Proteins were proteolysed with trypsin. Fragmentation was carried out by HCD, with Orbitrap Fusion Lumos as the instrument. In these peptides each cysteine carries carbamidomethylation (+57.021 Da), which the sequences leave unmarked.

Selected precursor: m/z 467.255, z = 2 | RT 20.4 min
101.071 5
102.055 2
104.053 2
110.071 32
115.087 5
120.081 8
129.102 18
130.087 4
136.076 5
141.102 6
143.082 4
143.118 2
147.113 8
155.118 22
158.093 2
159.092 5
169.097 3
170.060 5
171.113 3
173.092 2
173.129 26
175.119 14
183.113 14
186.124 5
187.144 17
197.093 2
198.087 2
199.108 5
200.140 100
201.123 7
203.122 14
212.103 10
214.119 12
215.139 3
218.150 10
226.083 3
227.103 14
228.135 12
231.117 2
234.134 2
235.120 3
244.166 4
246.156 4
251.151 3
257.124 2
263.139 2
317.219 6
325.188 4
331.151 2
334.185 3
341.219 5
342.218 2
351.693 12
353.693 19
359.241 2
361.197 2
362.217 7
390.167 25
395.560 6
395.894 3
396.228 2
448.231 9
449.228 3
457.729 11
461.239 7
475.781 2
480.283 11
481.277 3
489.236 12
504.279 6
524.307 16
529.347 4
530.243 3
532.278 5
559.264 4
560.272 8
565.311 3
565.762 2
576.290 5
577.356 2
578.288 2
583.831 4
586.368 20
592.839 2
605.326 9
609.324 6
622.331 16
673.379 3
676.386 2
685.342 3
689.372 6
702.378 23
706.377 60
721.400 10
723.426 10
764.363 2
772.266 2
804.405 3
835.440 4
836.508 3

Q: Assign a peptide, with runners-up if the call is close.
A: NIPEYVAK
Estimated confidence: 0.99

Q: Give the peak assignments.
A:
- a2, 200.140
- y6, 706.377
- int PEY, 390.167
- y6^2, 353.693
- y1-H2O, 129.102
- b2, 228.135
- int PEYV, 489.236
- y4, 480.283
- y2, 218.150
- y1, 147.113
- int PEYVA, 560.272
- y2-NH3, 201.123
- y5, 609.324
- y3, 317.219
- imm(Y), 136.076
- b3, 325.188
- y1-NH3, 130.087
- imm(E), 102.055
Probable second peptide in the scan: TLHPNIHGGILAR, charge 3, m/z 466.94; its peaks: y1 175.119, b2 215.139, y2 246.156, y3 359.241, y5 529.347, y6 586.368, y7 723.426, y8 836.508